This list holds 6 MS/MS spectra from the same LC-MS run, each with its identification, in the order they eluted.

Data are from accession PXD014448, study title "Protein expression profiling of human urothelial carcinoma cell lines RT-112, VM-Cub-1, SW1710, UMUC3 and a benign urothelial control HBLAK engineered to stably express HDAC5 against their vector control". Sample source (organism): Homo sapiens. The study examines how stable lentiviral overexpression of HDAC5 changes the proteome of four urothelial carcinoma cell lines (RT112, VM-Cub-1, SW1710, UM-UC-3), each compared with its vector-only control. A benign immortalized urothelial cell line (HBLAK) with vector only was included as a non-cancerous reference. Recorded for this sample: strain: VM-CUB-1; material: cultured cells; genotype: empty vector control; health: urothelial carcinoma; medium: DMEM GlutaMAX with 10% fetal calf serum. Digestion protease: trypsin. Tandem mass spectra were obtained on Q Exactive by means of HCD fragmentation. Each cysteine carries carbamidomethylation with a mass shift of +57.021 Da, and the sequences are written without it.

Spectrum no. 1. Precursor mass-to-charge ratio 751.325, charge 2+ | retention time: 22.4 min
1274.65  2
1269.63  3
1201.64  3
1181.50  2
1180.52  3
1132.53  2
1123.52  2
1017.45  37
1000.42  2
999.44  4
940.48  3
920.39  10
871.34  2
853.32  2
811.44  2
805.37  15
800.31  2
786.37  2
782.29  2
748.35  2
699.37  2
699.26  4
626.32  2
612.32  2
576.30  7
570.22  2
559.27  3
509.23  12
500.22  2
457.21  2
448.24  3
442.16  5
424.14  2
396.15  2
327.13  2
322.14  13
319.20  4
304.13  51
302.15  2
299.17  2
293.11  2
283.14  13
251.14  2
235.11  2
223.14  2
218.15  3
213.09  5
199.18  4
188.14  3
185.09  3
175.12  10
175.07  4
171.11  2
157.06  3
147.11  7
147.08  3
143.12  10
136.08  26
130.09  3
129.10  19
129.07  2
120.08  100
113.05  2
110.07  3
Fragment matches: 147.11 y1 +K, 218.15 y2 +A, 319.20 y3 +T, 448.24 y4 +E, 576.30 y5 +Q, 748.35 y7 +GD, 805.37 y8 +G, 920.39 y9 +D, 1017.45 y10 +P, 509.23 y10++, 1180.52 y11 +Y, 175.07 b2 +SS, 322.14 b3 +F, 129.10 y1-H2O, 130.09 y1-NH3, 559.27 y5-NH3, 999.44 y10-H2O, 1000.42 y10-NH3, 500.22 y10-H2O++, 157.06 b2-H2O, 304.13 b3-H2O, 147.08 a2, 185.09 internal-PD-CO, 213.09 internal-PD, 235.11 internal-SF, 327.13 internal-PDGG, 442.16 internal-PDGGD, 570.22 internal-PDGGDQ, 120.08 imm F, 136.08 imm Y
Plausible peptides:
1) SSFYPDGGDQETAK - 0.99

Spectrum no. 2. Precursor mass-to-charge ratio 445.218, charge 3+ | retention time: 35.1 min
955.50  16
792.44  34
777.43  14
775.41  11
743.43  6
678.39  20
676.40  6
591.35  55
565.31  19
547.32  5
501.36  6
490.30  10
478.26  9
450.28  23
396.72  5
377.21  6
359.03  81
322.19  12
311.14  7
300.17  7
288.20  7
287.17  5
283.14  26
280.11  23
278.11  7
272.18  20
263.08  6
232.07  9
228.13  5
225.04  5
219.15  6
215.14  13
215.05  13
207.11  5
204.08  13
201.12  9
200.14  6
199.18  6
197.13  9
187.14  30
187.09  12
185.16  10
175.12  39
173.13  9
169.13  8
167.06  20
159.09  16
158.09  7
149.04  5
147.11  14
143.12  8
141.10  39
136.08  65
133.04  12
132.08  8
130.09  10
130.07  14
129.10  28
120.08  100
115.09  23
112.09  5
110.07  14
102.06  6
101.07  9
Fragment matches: 175.12 y1 +R, 322.19 y2 +F, 450.28 y3 +K, 565.31 y4 +D, 678.39 y5 +L, 792.44 y6 +N, 396.72 y6++, 955.50 y7 +Y, 478.26 y7++, 232.07 b2 +AC, 158.09 y1-NH3, 775.41 y6-NH3, 204.08 a2, 112.09 imm R-NH3, 120.08 imm F, 133.04 imm C(cam), 136.08 imm Y
Plausible peptides:
1) ACFYNLDKFR - 0.99

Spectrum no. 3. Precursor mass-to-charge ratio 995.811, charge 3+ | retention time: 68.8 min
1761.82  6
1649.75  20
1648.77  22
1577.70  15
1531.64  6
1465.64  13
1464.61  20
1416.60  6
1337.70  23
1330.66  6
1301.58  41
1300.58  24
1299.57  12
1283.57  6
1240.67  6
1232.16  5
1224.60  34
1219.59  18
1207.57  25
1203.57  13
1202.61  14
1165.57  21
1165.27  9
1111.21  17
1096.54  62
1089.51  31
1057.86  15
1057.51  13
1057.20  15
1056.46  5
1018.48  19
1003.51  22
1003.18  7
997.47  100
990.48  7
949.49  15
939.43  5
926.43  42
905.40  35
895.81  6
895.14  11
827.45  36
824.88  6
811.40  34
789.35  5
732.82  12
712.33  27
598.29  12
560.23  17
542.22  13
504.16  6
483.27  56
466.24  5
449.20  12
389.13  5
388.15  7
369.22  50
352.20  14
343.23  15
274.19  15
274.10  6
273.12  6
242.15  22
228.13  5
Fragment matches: 369.22 y3 +PPR, 483.27 y4 +N, 598.29 y5 +D, 712.33 y6 +N, 811.40 y7 +V, 926.43 y8 +D, 997.47 y9 +A, 1096.54 y10 +V, 1224.60 y11 +Q, 1337.70 y12 +I, 560.23 b6, 1464.61 b14, 732.82 b14++, 1577.70 b15 +I, 789.35 b15++, 824.88 b16++ +A, 1761.82 b17 +I, 352.20 y3-NH3, 466.24 y4-NH3, 1207.57 y11-NH3, 542.22 b6-H2O, 1300.58 b25-NH3++, 228.13 internal-QV, 242.15 internal-IQ, 273.12 internal-SGQ, 388.15 internal-DSGQ
Plausible peptides:
1) ATDSGQPPLHEDTDIAIQVADVNDNPPR - 0.90

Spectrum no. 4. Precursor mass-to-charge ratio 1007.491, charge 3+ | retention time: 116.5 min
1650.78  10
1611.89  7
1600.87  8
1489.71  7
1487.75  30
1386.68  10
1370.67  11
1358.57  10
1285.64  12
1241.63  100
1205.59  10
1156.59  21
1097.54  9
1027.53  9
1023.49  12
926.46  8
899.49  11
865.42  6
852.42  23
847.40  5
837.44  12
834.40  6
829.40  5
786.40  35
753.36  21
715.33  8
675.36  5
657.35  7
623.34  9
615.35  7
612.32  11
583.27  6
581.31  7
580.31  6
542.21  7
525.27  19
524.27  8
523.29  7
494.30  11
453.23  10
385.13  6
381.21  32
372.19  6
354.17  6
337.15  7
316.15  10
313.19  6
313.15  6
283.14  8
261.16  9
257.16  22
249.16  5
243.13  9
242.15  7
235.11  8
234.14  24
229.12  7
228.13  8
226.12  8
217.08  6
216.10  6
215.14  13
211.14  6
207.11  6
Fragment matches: 234.14 y2 +SK, 381.21 y3 +F, 494.30 y4 +L, 623.34 y5 +E, 786.40 y6 +Y, 899.49 y7 +I, 1027.53 y8 +Q, 1156.59 y9 +E, 1285.64 y10 +E, 1386.68 y11 +T, 1487.75 y12 +T, 1650.78 y13 +Y, 753.36 b6, 852.42 b7 +V, 1023.49 b9 +GN, 1370.67 b12 +LSF, 834.40 b7-H2O, 1205.59 b11-H2O, 372.19 internal-GNLS
Plausible peptides:
1) KSCTLYVGNLSFYTTEEQIYELFSK - 0.99

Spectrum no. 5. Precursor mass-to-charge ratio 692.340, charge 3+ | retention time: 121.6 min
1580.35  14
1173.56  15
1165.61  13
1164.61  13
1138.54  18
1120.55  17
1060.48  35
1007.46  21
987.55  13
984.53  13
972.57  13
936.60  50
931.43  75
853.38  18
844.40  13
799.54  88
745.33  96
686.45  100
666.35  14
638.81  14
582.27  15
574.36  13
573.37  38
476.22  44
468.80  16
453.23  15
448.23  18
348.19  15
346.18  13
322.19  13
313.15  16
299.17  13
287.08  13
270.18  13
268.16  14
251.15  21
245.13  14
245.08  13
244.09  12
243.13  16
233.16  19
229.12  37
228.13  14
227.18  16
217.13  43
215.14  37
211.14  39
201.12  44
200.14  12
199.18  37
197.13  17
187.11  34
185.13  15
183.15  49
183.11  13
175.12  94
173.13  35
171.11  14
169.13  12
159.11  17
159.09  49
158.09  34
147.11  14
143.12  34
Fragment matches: 175.12 y1 +R, 322.19 y2 +F, 453.23 y3 +M, 582.27 y4 +E, 745.33 y5 +Y, 844.40 y6 +V, 931.43 y7 +S, 1060.48 y8 +E, 1173.56 y9 +L, 158.09 y1-NH3, 287.08 b3-H2O, 270.18 internal-VGL
Plausible peptides:
1) GSCVTQVGLLESVYEMFR - 0.99

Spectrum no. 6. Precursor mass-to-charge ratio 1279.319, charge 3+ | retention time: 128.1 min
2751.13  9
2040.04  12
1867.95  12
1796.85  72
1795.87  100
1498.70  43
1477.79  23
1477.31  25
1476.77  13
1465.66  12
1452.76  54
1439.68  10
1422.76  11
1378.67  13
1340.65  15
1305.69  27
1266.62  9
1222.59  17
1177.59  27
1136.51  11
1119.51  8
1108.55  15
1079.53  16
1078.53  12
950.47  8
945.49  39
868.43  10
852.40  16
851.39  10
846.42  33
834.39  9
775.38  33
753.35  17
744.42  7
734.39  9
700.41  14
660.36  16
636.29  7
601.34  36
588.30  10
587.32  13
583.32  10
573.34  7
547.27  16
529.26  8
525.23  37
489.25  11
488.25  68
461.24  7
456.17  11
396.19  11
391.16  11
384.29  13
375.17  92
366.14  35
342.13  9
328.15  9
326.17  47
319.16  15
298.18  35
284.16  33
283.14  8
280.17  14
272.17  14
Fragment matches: 319.16 y3 +DGK, 547.27 y5 +EV, 660.36 y6 +I, 775.38 y7 +D, 846.42 y8 +A, 945.49 y9 +V, 1108.55 y10 +Y, 1222.59 y11 +N, 1498.70 y13 +FE, 1795.87 y16 +PTV, 375.17 b3 +TCL, 488.25 b4 +L, 601.34 b5 +I, 700.41 b6 +V, 1305.69 b11, 1452.76 b12 +F, 2040.04 b17, 529.26 y5-H2O, 583.32 b5-H2O, 280.17 internal-VPT-H2O, 298.18 internal-VPT, 326.17 internal-PEV, 391.16 internal-DQF, 461.24 internal-YVPT
Plausible peptides:
1) TCLLIVFSKDQFPEVYVPTVFENYVADIEVDGK with an M+1 precursor - 0.90